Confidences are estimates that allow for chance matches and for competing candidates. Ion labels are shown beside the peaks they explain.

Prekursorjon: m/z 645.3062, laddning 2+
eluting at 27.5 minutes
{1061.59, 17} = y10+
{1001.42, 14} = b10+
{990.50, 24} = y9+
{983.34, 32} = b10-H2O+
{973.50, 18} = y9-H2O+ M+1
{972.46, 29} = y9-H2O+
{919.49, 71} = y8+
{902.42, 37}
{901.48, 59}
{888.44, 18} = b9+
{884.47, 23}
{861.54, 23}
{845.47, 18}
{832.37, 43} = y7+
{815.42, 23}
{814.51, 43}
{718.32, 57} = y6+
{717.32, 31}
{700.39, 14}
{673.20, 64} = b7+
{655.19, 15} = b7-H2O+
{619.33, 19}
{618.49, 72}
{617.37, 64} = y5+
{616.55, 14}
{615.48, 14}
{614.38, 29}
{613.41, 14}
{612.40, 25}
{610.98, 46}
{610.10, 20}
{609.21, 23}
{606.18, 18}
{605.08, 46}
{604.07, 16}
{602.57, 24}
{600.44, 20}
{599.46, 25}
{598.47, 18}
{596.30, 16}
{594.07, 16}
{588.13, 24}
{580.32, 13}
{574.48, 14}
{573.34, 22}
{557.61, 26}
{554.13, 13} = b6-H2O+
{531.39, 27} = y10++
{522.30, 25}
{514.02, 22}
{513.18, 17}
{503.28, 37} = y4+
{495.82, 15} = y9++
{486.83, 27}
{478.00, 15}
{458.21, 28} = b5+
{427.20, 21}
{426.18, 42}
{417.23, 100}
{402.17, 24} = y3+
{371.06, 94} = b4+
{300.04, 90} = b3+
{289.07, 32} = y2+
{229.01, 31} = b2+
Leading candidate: [+27.9949]-EAAASNTNTLNR
Confidence: 90%
Chemical formula: C50H84N18O22 | Theoretical neutral mass: 1288.6008 Da | Precursor error: -2.3 ppm | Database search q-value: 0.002 | Residues the ladder does not order: E1-A2, N11-R12

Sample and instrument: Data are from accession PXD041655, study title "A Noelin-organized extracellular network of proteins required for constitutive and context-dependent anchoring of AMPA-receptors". Organisms in this study: Mus musculus and Rattus norvegicus. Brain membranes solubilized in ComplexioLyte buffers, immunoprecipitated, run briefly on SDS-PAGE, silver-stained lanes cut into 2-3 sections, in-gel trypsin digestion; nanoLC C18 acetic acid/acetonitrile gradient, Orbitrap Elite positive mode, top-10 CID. Conditions of this sample: method: Orbitrap Elite, nanoLC-MS/MS, CID top-10, positive; genotype: Noelin-1/2/3 triple knockout; treatment: affinity purification with anti-GluA1-4 antibody mix. Peptides were produced with trypsin as the protease. Ion dissociation was performed by CID. Low-resolution MS/MS; allow 0.5 m/z on fragment masses.